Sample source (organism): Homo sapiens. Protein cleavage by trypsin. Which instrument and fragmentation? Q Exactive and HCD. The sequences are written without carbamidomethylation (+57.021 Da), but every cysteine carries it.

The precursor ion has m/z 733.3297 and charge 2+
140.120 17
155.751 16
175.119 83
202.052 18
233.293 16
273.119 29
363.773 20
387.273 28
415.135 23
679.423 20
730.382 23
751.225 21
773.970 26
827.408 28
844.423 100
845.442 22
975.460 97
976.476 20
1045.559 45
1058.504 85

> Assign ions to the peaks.
175.119 y1 +R, 387.273 y3 +LV, 730.382 y6 +NND, 844.423 y7 +N, 975.460 y8 +M, 273.119 b3 +ASN, 827.408 y7-NH3, 1058.504 y9-CH4SO

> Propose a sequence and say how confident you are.
ASNAM(ox)MNNNDLVR (confidence 98%)